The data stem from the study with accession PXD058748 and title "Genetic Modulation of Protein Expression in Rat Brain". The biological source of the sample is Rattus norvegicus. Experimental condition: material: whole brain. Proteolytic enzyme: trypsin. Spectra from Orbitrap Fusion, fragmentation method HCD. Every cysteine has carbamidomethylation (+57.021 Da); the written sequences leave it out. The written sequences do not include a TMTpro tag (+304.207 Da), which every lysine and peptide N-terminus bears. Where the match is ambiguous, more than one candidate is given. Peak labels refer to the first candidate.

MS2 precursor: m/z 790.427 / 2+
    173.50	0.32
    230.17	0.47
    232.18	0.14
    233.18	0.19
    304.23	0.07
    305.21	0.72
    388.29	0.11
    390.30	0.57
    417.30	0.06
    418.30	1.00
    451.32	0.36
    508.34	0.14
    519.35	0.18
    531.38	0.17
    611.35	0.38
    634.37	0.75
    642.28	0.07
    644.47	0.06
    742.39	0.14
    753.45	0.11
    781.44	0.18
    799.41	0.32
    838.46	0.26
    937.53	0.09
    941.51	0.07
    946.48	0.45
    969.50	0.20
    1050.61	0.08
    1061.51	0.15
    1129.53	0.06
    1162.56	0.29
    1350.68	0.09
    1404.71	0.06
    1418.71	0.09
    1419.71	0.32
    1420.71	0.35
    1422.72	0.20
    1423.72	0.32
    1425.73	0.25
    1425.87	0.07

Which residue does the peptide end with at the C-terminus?
Lysine, written K.

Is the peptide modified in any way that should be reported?
Modifications to report: none.

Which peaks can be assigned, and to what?
y1 (451.32), y2 (611.35), y3 (742.39), y4 (799.41), y5 (946.48), y6 (1061.51), y7 (1162.56), b1 (418.30), b2 (519.35), b3 (634.37), b4 (781.44), b5 (838.46), b6 (969.50), b7 (1129.53), a1 (390.30), a4 (753.45), a6 (941.51), intact tag (305.21)

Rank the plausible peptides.
ITDFGMCK
Conf.: 0.99

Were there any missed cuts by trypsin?
Missed cleavages: none.

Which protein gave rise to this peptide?
Protein kinase C gamma type (Prkcg, P63319), residues 496 to 503.